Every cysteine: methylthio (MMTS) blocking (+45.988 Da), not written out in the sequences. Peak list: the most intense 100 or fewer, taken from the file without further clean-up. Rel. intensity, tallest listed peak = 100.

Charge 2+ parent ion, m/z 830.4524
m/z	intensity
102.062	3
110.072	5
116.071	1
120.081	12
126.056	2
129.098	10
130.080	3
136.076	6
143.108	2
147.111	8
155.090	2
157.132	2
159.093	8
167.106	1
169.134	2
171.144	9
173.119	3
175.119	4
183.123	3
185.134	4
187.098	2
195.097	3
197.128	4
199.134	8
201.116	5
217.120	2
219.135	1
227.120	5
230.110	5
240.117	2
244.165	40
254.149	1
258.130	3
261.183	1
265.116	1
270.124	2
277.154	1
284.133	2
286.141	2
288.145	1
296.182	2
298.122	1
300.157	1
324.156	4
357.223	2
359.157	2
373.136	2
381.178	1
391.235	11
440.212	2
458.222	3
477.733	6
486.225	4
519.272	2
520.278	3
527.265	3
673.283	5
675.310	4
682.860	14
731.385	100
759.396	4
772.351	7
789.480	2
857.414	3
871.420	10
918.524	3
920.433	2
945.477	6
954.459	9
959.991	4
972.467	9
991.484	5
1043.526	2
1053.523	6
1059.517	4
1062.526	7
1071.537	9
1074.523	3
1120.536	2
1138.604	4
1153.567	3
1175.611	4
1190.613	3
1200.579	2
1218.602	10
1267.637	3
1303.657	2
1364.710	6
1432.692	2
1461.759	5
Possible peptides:
1. VVPPEGYEVVTVFPK	almost certain, 99%
Modifications: none; Elemental formula: C80H122N16O22; Theoretical neutral mass: 1658.8920 Da; Error: -1.0 ppm; Backbone bonds with an ion: 9 of 14; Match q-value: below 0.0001; From protein: PDZ and LIM domain 1 (PDLIM1, A0A8V0ZLR0); Location: 371-385; Organism: Gallus gallus; Order taken from the database: G6-Y7, V9-V12
Fragment annotation: immonium F = 120.081 | immonium Y = 136.076 | y1 = 147.111 | int. VP-CO = 169.134 | int. VP = 197.128 | y2 = 244.165 | int. PPE = 324.156 | int. PPEG = 381.178 | y3 = 391.235 | int. PPEGYE = 673.283 | y12²⁺ = 682.860 | y13²⁺ = 731.385 | y7 = 789.480 | b8 = 871.420 | y8 = 918.524 | y10 = 1138.604 | y11 = 1267.637 | y12 = 1364.710 | y13 = 1461.759

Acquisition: The material is from Gallus gallus. Recorded for this sample: strain: specific-pathogen-free White Leghorn; material: spleen; time: 4 days post-infection. Digestion: trypsin. Spectrometer: Q Exactive.